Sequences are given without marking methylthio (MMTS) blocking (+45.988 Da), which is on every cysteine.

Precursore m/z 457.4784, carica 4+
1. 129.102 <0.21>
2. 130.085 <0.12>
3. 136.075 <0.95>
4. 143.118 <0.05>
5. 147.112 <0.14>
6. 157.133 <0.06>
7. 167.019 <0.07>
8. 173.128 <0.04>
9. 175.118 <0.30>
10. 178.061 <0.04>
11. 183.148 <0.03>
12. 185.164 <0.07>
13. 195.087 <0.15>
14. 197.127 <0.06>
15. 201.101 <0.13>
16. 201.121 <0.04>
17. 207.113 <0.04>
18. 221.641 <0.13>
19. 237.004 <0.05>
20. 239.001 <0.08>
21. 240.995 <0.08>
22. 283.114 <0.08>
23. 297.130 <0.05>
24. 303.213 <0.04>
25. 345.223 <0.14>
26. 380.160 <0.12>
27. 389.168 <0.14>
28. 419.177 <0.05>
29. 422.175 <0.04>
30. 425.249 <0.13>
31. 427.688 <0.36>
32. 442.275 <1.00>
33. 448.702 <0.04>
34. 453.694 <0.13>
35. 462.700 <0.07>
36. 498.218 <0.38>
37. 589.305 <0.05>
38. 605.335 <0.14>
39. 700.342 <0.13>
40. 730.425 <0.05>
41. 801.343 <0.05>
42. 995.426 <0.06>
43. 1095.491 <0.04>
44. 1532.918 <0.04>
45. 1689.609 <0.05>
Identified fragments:
mz,ion
175.118,y1
345.223,y3
442.275,y4
221.641,y4(2+)
605.335,y5
195.087,b2
389.168,b8(2+)
462.700,b9(2+)
995.426,b10
498.218,b10(2+)
425.249,y4-NH3
380.160,b8-H2O(2+)
453.694,b9-H2O(2+)
136.075,immonium Y
Putative peptide: GHDGSVHSFAVQYPAVR (prob. 99%)
Modified residues: none
Chemical formula: C81H119N25O24
Theoretical neutral mass: 1825.8860 Da
Explained intensity: 62%
Bonds covered: 8 of 16
From protein: SAGA complex/NuA4 acetyltransferase complex subunit TRA1 (TRA1, P38811)
Residues: 3395-3411
Organism: Saccharomyces cerevisiae
Neutral mass: 1825.884 Da
Order not shown by the fragments: G1-H2, D3-S8, V11-Q12, A15-V16

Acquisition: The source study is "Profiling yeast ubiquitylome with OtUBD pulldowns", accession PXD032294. The biological material was derived from Saccharomyces cerevisiae. The sample: material: whole cell lysate, affinity pulldown eluate; medium: YPD; time: mid-exponential phase. Cleavage enzyme: trypsin. Data acquired on Q Exactive.